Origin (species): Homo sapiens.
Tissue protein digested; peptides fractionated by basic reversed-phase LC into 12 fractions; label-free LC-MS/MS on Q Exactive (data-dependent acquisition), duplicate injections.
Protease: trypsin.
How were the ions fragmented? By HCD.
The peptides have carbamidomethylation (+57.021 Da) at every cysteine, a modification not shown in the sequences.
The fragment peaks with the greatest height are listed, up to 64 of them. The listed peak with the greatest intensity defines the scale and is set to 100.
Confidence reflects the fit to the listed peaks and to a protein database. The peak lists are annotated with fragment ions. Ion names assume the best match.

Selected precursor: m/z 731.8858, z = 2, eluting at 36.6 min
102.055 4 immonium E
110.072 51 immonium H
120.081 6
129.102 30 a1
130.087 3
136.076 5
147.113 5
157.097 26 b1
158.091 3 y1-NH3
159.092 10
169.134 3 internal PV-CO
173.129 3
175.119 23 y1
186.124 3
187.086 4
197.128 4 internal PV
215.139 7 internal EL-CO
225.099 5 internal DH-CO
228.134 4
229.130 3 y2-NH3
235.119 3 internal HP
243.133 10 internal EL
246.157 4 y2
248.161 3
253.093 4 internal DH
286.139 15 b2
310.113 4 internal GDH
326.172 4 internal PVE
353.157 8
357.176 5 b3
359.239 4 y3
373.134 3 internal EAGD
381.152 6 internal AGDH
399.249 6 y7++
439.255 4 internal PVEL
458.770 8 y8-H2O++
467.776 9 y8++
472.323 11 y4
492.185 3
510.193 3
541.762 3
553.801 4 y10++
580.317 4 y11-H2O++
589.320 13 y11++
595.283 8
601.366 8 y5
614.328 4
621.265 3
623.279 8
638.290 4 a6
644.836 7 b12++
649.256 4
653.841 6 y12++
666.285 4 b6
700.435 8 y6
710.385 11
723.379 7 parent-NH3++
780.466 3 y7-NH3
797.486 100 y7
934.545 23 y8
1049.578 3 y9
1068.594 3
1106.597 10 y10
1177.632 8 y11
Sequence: [Carbamyl]-LEAGDHPVELLAR (prob. 99%)
Modifications: carbamylation on the N-terminus
Monoisotopic mass: 1461.7576 Da
Explained intensity: 82%
Cleavages seen: 12 of 12
Protein: SPARC (SPARC, P09486)
Location: 206-218
Protein's organism: Homo sapiens
Precursor neutral mass: 1461.757 Da
Order not fixed by the main ion series: none